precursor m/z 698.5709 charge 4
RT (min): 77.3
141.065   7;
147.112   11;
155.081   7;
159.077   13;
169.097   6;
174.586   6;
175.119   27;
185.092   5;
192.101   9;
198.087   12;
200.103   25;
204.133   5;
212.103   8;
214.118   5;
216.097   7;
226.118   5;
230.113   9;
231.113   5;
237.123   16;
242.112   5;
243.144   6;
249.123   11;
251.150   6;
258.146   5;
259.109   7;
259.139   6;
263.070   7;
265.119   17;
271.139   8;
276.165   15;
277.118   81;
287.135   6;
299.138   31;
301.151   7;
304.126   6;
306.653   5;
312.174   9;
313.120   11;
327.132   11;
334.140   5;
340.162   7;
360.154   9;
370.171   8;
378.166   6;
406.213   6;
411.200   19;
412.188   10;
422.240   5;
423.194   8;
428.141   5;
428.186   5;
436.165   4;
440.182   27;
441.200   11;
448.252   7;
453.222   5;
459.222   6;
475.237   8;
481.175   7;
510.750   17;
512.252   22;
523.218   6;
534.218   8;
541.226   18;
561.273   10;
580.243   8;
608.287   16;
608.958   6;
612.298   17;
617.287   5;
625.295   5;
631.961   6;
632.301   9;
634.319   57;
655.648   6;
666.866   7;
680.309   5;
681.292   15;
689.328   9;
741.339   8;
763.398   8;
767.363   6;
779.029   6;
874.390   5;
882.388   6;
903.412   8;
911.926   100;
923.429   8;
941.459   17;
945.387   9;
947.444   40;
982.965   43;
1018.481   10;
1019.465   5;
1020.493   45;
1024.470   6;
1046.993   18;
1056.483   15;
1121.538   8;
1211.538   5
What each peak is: 175.119 (y1 +R), 312.174 (y2 +H), 475.237 (y3 +Y), 612.298 (y4 +H), 306.653 (y4(2+)), 741.339 (y5 +E), 941.459 (y7 +SL), 1056.483 (y8 +D), 911.926 (y15(2+)), 608.287 (y15(3+)), 947.444 (y16(2+) +A), 631.961 (y16(3+)), 982.965 (y17(2+) +A), 655.648 (y17(3+)), 1018.481 (y18(2+) +A), 1046.993 (y19(2+) +G), 277.118 (b2 +[+42.0106]-AY), 440.182 (b3 +Y), 541.226 (b4 +T), 903.412 (y15-17(2+)), 259.109 (b2-18), 523.218 (b4-18), 580.243 (b5-18), 681.292 (b6-18), 249.123 (a2), 412.188 (a3), 141.065 (internal TG-18), 159.077 (internal TG), 169.097 (internal AP), 198.087 (internal GTG-18), 200.103 (internal GAA), 212.103 (internal TGA-18), 214.118 (internal AAA), 216.097 (internal GTG), 230.113 (internal TGA), 237.123 (internal YT-28), 265.119 (internal YT), 271.139 (internal GAAA), 287.135 (internal GTGA), 299.138 (internal YY-28), 301.151 (internal TGAA), 327.132 (internal YY), 632.301 (y16(3+) 13C)
Match: [+42.0106]-AYYTGTGAAAPTERPADDSLEHYHR
P(correct): 99%
PTMs: acetylation on the N-terminus; Molecular formula: C121H175N35O42; Calculated mass: 2790.2634 Da; Precursor error: -3.2 ppm; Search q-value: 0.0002; Protein match: Parp9 protein (Parp9, A1A5Q1)
Likely interfering peptide: EFTPC[+57.0215]AQAAFQK, charge 2, m/z 699.33; its peaks: 147.112 (y1), 378.166 (b3), 422.240 (y3), 1020.493 (y9), 1121.538 (y10)

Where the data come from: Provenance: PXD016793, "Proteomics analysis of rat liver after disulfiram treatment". Taxon: Rattus norvegicus. Conditions of this sample: strain: Sprague-Dawley; material: liver; treatment: none (standard diet alone); dose: 0 mg/kg body weight; medium: standard diet; time: 12 weeks. Peptides were produced with trypsin as the protease. Fragment spectra were generated by HCD and measured on Q Exactive.